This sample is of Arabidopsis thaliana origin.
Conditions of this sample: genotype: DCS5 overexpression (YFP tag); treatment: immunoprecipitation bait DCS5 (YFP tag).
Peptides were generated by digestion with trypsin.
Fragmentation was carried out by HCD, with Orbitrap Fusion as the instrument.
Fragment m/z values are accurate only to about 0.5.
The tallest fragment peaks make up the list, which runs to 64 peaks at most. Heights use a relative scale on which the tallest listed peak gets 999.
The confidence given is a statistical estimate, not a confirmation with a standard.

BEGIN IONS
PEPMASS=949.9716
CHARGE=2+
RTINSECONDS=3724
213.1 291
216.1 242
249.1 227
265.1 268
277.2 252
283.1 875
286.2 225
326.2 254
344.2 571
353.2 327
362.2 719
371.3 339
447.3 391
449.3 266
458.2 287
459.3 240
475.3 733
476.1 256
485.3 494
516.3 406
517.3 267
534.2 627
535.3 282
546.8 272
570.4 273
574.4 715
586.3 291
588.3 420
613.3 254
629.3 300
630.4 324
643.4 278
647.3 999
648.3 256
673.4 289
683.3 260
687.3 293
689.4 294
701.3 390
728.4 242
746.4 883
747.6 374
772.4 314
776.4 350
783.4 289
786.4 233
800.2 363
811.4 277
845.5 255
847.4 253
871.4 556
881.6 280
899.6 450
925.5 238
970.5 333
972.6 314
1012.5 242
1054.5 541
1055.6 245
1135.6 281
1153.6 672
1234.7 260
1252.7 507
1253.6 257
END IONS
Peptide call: GDPTYLVVENDKTLATY [very strong]
Modified residues: none; Chemical formula: C85H131N19O30; Monoisotopic mass: 1897.9309 Da; Precursor mass error: -1.2 ppm; Matched intensity: 43%; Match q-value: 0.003; Termini: one end was not made by the enzyme
Peak identities:
- 283.1: y2 +TY
- 811.4: y7
- 925.5: y8 +N
- 1054.5: y9 +E
- 1153.6: y10 +V
- 1252.7: y11 +V
- 683.3: y12++ +L
- 371.3: b4
- 534.2: b5 +Y
- 647.3: b6 +L
- 746.4: b7 +V
- 845.5: b8 +V
- 265.1: y2-H2O
- 449.3: y4-H2O
- 1135.6: y10-H2O
- 1234.7: y11-H2O
- 353.2: b4-H2O
- 516.3: b5-H2O
- 629.3: b6-H2O
- 728.4: b7-H2O
- 535.3: b5 M+1
- 648.3: b6 M+1
- 747.6: b7 M+1
- 1055.6: y9 M+1
- 1253.6: y11 M+1